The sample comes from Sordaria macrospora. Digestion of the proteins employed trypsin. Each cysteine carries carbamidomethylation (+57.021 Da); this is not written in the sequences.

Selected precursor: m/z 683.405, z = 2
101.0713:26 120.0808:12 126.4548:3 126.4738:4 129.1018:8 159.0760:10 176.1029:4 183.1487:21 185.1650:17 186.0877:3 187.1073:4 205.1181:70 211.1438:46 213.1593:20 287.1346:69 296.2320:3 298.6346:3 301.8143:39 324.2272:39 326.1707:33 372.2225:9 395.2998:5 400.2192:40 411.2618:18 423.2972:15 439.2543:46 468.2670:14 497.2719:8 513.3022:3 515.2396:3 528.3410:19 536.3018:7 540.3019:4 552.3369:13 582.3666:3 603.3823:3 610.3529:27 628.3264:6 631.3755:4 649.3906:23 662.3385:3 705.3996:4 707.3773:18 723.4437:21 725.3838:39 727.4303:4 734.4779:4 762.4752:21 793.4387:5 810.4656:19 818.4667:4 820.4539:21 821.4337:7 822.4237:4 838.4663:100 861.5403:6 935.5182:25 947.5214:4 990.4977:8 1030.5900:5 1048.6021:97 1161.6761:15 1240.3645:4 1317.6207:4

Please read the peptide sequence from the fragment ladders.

For the precursor at m/z 683.405 in charge state 2+, the neutral mass is 1364.795 Da.

In the b series, reading runs from the N-terminus and begins at a proton (1.007):
b2 159.0760: +158.0687 = a gap, perhaps A + S, or G + T
b3 287.1346: +128.0586 = Q
b4 400.2192: +113.0846 = L/I
b5 497.2719: +97.0527 = P
b6 610.3529: +113.0810 = L/I
b7 725.3838: +115.0309 = D
b8 838.4663: +113.0825 = L/I
b9 935.5182: +97.0519 = P
b10 1048.6021: +113.0839 = L/I
b11 1161.6761: +113.0740 = L/I
What remains between the final b ion and the whole peptide (MH+, less water)? 186.12 = a gap, perhaps S + V

Putting the steps together: [158.0687]QLPLDLPLL[186.12]. This is not a full sequence. I and L are not distinguished.

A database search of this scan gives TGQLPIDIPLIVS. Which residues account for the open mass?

158.0687 = TG (calculated 158.069)
186.12 = VS (calculated 186.100)
Whole peptide: calculated 1364.792 Da, measured 1364.795.

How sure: 0.99
Peak identities:
101.0713: Imm-Q
159.0760: b2
183.1487: int LP-CO
185.1650: int IV-CO
186.0877: int GQ
187.1073: y2-H2O
205.1181: y2
211.1438: int LP
213.1593: int IV
287.1346: b3
324.2272: int LPI
326.1707: int PID
372.2225: a4
400.2192: b4
423.2972: int PLIV
439.2543: int LPID
497.2719: b5
528.3410: y5
610.3529: b6
649.3906: int PIDIPL
707.3773: b7-H2O
725.3838: b7
810.4656: a8
820.4539: b8-H2O
821.4337: b8-NH3
838.4663: b8
935.5182: b9
1030.5900: b10-H2O
1048.6021: b10
1161.6761: b11